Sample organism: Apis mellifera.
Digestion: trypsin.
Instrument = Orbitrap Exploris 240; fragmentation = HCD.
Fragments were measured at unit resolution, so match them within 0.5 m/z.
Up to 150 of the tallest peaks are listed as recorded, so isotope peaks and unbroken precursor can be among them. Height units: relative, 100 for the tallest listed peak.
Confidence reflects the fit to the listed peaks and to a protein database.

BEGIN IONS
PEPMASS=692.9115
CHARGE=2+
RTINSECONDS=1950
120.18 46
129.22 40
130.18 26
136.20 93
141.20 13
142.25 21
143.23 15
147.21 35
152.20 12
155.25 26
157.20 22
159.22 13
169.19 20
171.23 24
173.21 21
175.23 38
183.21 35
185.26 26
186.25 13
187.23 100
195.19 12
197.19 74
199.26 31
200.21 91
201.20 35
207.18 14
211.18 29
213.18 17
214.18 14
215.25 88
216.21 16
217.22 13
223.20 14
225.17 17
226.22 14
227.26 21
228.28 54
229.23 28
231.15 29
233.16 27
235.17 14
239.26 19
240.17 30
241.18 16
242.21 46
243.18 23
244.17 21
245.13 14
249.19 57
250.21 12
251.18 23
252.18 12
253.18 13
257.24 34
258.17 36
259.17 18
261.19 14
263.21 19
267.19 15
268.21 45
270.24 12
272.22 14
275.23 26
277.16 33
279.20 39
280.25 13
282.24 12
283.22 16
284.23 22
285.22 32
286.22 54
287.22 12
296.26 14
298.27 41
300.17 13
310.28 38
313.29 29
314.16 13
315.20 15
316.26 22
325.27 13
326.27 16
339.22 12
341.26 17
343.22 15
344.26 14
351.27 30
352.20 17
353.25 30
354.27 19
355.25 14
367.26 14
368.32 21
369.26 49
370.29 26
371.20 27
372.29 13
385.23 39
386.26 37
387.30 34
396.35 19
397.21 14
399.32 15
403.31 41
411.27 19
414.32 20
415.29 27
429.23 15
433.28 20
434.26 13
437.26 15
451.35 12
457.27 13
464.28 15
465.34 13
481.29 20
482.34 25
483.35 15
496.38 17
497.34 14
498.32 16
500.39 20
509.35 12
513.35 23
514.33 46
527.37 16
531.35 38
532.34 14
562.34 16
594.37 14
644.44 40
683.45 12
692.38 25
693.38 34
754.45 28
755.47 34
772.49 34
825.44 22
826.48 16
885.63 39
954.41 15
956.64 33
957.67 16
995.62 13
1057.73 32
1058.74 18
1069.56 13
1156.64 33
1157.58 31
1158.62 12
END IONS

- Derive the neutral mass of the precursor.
  M = (m/z − 1.00728) × 2 = 1383.808 Da.

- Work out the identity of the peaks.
  147.21 [y1]; 187.23 [a2]; 197.19 [b2-H2O]; 215.25 [b2]; 257.24 [y2-H2O]; 275.23 [y2]; 310.28 [b3-H2O]; 403.31 [y3]; 411.27 [b4-H2O]; 482.34 [b5-H2O]; 500.39 [b5]; 513.35 [y4-H2O]; 531.35 [y4]; 532.34 [y4 M+1]; 644.44 [y5]; 772.49 [y6]; 885.63 [y7]; 956.64 [y8]; 957.67 [y8 M+1]; 1057.73 [y9]; 1058.74 [y9 M+1]

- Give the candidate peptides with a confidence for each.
  1. LTLTALQIQQQK, probability 99%

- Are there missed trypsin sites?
  Zero missed sites.

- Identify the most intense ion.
  The identity of the m/z 187.23 peak is a2: the first 2 residues (LT), charge 1+, minus CO.